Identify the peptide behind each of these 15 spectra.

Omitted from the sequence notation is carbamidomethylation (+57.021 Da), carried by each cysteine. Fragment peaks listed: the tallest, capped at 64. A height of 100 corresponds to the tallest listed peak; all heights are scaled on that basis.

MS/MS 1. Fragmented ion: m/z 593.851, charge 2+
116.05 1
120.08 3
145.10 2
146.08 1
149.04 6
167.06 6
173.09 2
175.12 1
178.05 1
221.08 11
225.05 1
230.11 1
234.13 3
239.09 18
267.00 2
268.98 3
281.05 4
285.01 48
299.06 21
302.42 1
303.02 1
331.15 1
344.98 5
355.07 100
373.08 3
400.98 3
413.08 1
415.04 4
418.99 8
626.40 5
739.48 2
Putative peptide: TAGFALPLLQR (0.90)
PTMs: none; Matched intensity: 6%; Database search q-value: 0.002; Measured neutral mass: 1185.687 Da
Explained peaks: y1+ at 175.12 | y5+ at 626.40 | y6+ at 739.48 | b2+ at 173.09 | b3+ at 230.11 | a2+ at 145.10 | Imm-F at 120.08

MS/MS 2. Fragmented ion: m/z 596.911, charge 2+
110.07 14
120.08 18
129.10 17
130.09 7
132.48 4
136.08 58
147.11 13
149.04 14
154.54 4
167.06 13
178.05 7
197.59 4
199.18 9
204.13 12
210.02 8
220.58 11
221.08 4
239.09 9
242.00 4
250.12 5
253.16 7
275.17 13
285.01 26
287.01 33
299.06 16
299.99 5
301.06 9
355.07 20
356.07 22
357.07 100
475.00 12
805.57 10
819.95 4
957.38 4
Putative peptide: LRPLLVLLAGK (0.90)
PTMs: none; Matched intensity: 16%; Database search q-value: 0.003; Measured neutral mass: 1191.807 Da
Explained peaks: y1+ at 147.11 | y2+ at 204.13 | y3+ at 275.17 | b7+ at 805.57 | y1-H2O+ at 129.10 | y1-NH3+ at 130.09 | b2-NH3+ at 253.16

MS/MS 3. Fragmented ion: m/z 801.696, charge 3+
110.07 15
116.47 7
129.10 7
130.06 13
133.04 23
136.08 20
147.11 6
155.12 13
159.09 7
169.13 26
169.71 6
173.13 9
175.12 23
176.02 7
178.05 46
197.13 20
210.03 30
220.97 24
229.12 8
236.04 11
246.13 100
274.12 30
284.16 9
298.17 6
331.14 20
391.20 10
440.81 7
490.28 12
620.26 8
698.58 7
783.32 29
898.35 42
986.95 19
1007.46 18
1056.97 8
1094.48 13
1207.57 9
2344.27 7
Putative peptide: CLGTPGVHVIDCPVDYSENDR (0.90)
PTMs: only the fixed ones; Matched intensity: 59%; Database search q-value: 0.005; Measured neutral mass: 2402.066 Da
Explained peaks: y1+ at 175.12 | y5+ at 620.26 | y6+ at 783.32 | y7+ at 898.35 | y9+ at 1094.48 | b2+ at 274.12 | b3+ at 331.14 | y19-NH3++ at 1056.97 | a1+ at 133.04 | a2+ at 246.13 | int. PV-CO at 169.13 | int. PV at 197.13 | int. ID at 229.12 | int. PGVHV at 490.28 | Imm-H at 110.07 | Imm-Y at 136.08

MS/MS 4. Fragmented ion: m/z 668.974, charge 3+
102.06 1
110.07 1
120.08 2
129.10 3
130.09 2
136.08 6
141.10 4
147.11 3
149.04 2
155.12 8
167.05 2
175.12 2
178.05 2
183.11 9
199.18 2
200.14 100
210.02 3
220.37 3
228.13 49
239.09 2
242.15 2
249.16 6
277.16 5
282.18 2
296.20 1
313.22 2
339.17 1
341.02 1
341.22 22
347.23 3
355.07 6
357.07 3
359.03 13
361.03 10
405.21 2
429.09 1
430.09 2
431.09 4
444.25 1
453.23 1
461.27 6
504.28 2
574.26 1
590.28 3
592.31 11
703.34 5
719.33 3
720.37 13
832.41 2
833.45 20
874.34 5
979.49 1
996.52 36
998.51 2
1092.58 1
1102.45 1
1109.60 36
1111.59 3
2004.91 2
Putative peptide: AREGSEEDLDALEHMFR (0.90)
PTMs: none; Matched intensity: 5%; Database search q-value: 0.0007; Measured neutral mass: 2003.900 Da
Explained peaks: y1+ at 175.12 | y3+ at 453.23 | y4+ at 590.28 | y5+ at 719.33 | y6+ at 832.41 | b8+ at 874.34 | b10+ at 1102.45 | Imm-E at 102.06 | Imm-H at 110.07 | Imm-F at 120.08

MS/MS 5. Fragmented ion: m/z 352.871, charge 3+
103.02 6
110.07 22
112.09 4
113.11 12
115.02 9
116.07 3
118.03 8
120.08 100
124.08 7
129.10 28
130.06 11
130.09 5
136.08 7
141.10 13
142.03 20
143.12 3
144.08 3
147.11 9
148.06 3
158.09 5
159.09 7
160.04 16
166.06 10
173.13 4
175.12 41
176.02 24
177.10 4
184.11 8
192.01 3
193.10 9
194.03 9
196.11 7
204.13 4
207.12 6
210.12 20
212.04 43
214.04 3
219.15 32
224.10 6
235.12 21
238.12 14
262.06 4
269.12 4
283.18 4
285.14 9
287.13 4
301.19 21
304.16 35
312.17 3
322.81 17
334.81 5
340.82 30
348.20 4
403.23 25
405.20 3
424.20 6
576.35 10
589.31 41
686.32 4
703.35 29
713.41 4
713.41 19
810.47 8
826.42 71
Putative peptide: FVPHFKPGK (0.99)
PTMs: none; Matched intensity: 28%; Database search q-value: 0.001; Measured neutral mass: 1055.591 Da
Explained peaks: y1+ at 147.11 | y2+ at 204.13 | y3+ at 301.19 | y5+ at 576.35 | y6+ at 713.41 | y7+ at 810.47 | y1-H2O+ at 129.10 | y1-NH3+ at 130.09 | y3-H2O+ at 283.18 | a2+ at 219.15 | Imm-H at 110.07 | Imm-F at 120.08

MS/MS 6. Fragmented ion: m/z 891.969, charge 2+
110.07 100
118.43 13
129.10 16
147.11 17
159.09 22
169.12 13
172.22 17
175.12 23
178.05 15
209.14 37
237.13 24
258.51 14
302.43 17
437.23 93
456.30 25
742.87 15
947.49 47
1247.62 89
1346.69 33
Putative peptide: IWHVSNVFTNEPALR (0.90)
PTMs: none; Matched intensity: 78%; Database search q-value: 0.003; Measured neutral mass: 1781.923 Da
Explained peaks: y1+ at 175.12 | y4+ at 456.30 | y8+ at 947.49 | y11+ at 1247.62 | y12+ at 1346.69 | b3+ at 437.23 | int. HV-CO at 209.14 | int. HV at 237.13 | Imm-H at 110.07 | Imm-W at 159.09

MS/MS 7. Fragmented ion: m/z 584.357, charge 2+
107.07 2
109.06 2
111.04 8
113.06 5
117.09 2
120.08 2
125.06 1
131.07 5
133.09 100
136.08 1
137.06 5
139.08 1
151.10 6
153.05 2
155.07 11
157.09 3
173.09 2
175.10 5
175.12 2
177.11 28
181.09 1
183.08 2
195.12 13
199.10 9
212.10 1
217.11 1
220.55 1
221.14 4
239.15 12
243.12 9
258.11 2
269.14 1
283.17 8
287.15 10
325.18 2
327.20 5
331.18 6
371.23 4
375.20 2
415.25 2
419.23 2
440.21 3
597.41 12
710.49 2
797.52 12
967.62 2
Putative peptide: EAGLSLPLLVR (0.90)
PTMs: none; Matched intensity: 12%; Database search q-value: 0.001; Measured neutral mass: 1166.699 Da
Explained peaks: y1+ at 175.12 | y5+ at 597.41 | y6+ at 710.49 | y7+ at 797.52 | y9+ at 967.62 | b3+ at 258.11 | b2-H2O+ at 183.08 | b5-H2O+ at 440.21 | a2+ at 173.09

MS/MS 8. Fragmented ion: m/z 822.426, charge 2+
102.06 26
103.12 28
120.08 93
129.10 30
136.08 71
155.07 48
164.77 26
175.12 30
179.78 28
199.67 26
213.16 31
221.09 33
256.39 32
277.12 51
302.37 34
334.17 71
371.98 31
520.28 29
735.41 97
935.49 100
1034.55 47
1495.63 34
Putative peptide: YGLFEVAEGIYQVR (0.90)
PTMs: none; Matched intensity: 57%; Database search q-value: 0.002; Measured neutral mass: 1642.837 Da
Explained peaks: y1+ at 175.12 | y6+ at 735.41 | y8+ at 935.49 | b2+ at 221.09 | b3+ at 334.17 | int. FE at 277.12 | Imm-E at 102.06 | Imm-F at 120.08 | Imm-Y at 136.08

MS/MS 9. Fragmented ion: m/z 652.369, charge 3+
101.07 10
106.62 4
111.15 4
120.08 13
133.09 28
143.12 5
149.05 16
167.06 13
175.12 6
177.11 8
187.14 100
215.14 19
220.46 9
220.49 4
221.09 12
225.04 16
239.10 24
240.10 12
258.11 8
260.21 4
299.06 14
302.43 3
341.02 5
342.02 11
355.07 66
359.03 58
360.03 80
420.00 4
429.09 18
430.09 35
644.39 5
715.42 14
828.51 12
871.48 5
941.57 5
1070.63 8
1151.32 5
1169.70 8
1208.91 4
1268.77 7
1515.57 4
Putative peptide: TLGEASQVVELLAGNGLKR (0.90)
PTMs: none; Matched intensity: 31%; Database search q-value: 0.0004; Measured neutral mass: 1954.085 Da
Explained peaks: y1+ at 175.12 | y6+ at 644.39 | y7+ at 715.42 | y8+ at 828.51 | y10+ at 1070.63 | y11+ at 1169.70 | y12+ at 1268.77 | b2+ at 215.14 | a2+ at 187.14 | int. GEA-H2O at 240.10 | int. GEA at 258.11 | Imm-Q at 101.07

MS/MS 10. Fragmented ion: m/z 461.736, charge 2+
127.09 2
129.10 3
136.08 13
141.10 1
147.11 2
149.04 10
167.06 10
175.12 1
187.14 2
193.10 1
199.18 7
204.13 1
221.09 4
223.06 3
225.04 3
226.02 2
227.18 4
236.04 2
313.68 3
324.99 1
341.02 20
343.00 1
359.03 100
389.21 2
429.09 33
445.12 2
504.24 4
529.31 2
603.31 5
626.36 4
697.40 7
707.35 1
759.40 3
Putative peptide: YGVVDGQGK (0.90)
PTMs: none; Matched intensity: 15%; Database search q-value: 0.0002; Measured neutral mass: 921.457 Da
Explained peaks: y1+ at 147.11 | y2+ at 204.13 | y4+ at 389.21 | y5+ at 504.24 | y6+ at 603.31 | y8+ at 759.40 | b2+ at 221.09 | y1-H2O+ at 129.10 | a2+ at 193.10 | Imm-Y at 136.08

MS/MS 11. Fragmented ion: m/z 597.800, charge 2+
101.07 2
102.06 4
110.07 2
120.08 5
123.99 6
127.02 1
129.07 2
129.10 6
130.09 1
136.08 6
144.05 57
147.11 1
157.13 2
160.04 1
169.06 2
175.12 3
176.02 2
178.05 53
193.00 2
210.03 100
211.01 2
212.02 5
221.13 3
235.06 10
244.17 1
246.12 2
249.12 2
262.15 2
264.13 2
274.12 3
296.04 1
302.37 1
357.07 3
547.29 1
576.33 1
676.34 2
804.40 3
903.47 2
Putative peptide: QYVQEWVSR (0.90)
PTMs: none; Matched intensity: 10%; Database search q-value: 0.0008; Measured neutral mass: 1193.585 Da
Explained peaks: y1+ at 175.12 | y2+ at 262.15 | y4+ at 547.29 | y5+ at 676.34 | y6+ at 804.40 | y7+ at 903.47 | b2-H2O+ at 274.12 | a1+ at 101.07 | a2+ at 264.13 | Imm-E at 102.06 | Imm-Y at 136.08

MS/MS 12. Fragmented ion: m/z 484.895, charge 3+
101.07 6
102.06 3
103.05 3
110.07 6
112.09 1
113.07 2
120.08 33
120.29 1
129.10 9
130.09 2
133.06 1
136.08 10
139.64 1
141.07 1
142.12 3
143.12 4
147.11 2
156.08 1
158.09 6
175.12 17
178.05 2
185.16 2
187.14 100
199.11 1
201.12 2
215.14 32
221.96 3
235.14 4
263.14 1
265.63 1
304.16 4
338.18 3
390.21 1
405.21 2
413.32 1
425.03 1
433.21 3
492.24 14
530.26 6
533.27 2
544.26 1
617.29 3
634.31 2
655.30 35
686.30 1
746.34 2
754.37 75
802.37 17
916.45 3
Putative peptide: NAVDHGIESPEER (0.90)
PTMs: none; Matched intensity: 13%; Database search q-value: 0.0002; Measured neutral mass: 1451.663 Da
Explained peaks: y1+ at 175.12 | y2+ at 304.16 | y3+ at 433.21 | y4+ at 530.26 | y4++ at 265.63 | y5+ at 617.29 | y6+ at 746.34 | y8+ at 916.45 | y11++ at 634.31 | a2+ at 158.09 | Imm-E at 102.06 | Imm-H at 110.07 | Imm-R-NH3 at 112.09

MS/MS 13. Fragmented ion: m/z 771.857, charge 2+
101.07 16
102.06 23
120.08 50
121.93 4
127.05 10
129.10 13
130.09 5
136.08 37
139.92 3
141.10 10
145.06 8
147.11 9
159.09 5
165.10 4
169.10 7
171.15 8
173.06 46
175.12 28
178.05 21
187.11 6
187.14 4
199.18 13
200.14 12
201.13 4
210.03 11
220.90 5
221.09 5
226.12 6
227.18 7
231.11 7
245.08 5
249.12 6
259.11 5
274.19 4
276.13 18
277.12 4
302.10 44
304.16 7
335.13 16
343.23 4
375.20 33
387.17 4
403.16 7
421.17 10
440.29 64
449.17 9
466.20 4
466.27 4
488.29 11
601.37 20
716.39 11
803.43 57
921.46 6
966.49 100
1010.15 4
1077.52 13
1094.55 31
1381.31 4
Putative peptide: GDEFQYSDLIAER (0.99)
PTMs: none; Matched intensity: 69%; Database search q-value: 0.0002; Measured neutral mass: 1541.699 Da
Explained peaks: y1+ at 175.12 | y2+ at 304.16 | y3+ at 375.20 | y4+ at 488.29 | y5+ at 601.37 | y6+ at 716.39 | y7+ at 803.43 | y8+ at 966.49 | y9+ at 1094.55 | b2+ at 173.06 | b3+ at 302.10 | b4+ at 449.17 | y9-NH3+ at 1077.52 | a2+ at 145.06 | a4+ at 421.17 | int. LI-CO at 199.18 | int. LI at 227.18 | int. DE at 245.08 | int. EF-CO at 249.12 | int. EF-H2O at 259.11 | int. FQ at 276.13 | int. EF at 277.12 | Imm-Q at 101.07 | Imm-E at 102.06 | Imm-F at 120.08 | Imm-Y at 136.08

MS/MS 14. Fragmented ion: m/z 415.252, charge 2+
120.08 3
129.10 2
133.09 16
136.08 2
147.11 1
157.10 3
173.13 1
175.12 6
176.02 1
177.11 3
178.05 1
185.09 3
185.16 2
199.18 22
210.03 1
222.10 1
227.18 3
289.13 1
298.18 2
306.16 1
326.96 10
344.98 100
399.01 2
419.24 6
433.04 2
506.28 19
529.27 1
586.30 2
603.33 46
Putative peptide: LIPSIMR (0.98)
PTMs: none; Matched intensity: 40%; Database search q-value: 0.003; Measured neutral mass: 828.489 Da
Explained peaks: y1+ at 175.12 | y2+ at 306.16 | y3+ at 419.24 | y4+ at 506.28 | y5+ at 603.33 | b2+ at 227.18 | y2-NH3+ at 289.13 | y5-NH3+ at 586.30 | a2+ at 199.18 | int. IPS at 298.18

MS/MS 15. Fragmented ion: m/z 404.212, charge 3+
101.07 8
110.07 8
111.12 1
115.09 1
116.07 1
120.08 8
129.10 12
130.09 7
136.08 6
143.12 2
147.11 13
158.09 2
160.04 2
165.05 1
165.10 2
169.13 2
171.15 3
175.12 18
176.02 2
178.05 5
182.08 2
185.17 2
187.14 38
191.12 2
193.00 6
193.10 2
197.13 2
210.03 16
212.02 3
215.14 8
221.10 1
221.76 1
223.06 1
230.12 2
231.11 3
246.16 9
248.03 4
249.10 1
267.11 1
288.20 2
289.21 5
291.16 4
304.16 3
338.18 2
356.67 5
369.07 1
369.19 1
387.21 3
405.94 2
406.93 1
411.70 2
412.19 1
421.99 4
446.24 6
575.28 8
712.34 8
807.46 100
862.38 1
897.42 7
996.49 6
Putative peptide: TLVGQHEAEAR (0.99)
PTMs: none; Matched intensity: 36%; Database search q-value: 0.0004; Measured neutral mass: 1209.614 Da
Explained peaks: y1+ at 175.12 | y2+ at 246.16 | y4+ at 446.24 | y5+ at 575.28 | y6+ at 712.34 | y6++ at 356.67 | y8+ at 897.42 | y9+ at 996.49 | b2+ at 215.14 | y1-NH3+ at 158.09 | y7-H2O++ at 411.70 | y7-NH3++ at 412.19 | b2-H2O+ at 197.13 | a2+ at 187.14 | Imm-Q at 101.07 | Imm-H at 110.07

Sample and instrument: The digest was prepared with trypsin. The spectra were recorded on Orbitrap Fusion. The software merged each recognised isotope cluster into one peak at charge 1.